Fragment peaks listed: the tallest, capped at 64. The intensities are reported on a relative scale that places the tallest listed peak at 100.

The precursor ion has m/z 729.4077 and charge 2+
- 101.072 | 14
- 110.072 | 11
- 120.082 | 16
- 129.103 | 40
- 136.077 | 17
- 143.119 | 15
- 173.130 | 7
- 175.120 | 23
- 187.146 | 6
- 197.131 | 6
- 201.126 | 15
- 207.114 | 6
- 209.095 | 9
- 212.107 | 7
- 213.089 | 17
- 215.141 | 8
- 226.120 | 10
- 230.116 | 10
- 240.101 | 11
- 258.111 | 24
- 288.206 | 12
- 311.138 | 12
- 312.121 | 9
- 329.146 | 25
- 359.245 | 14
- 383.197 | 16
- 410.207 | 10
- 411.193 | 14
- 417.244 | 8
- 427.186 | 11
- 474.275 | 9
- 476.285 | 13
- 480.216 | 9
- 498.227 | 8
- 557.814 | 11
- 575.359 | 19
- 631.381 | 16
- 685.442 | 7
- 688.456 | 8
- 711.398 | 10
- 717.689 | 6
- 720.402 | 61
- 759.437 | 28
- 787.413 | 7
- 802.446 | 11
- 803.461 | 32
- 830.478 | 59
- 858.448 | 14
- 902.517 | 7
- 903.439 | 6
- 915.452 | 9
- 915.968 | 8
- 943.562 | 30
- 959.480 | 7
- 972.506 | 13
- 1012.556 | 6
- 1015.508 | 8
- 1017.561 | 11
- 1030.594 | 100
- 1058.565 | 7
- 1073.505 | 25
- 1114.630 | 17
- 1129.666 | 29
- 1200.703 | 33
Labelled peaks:
- a_1, 101.072
- internal-SL-CO, 173.130
- y_1, 175.120
- internal-TL-CO, 187.146
- internal-TL-H2O, 197.131
- internal-SL, 201.126
- internal-TL, 215.141
- a_2, 230.116
- b_2-H2O, 240.101
- b_2, 258.111
- y_2, 288.206
- b_3-H2O, 311.138
- b_3-NH3, 312.121
- b_3, 329.146
- b_4-H2O, 410.207
- b_4-NH3, 411.193
- y_3, 417.244
- b_5-NH3, 498.227
- y_5, 631.381
- precursor-H2O++, 720.402
- y_6, 759.437
- y_7, 830.478
- y_8, 943.562
- y_9, 1030.594
- y_10, 1129.666
- y_11, 1200.703
Rank 1: QEAVSLAQTLELR (99%)
PTMs: none; Chemical formula: C62H108N18O22; Share of listed intensity explained: 55%; Bonds covered: 10 of 12; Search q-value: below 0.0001; Neutral mass: 1456.801 Da; Residues whose order the peaks leave open: Q1-E2, T9-L10
Likely also present: ARPEFSVDGNPDVDIVISTR, 3+, precursor 729.71. Ions: y_4 476.285, y_5 575.359, b_7 787.413, y_7 803.461, y_9 1017.561, b_10 1073.505

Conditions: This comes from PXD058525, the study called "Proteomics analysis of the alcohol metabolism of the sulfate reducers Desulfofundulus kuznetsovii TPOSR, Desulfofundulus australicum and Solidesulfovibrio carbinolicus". Recorded for this sample: material: cells; genotype: wild type; treatment: electron donor: methanol; dose: 20 mM; medium: sulfate basal medium with cobalt and vitamin B12; time: mid-exponential phase. Digestion enzyme: trypsin. Measured on Orbitrap Exploris 480 (HCD).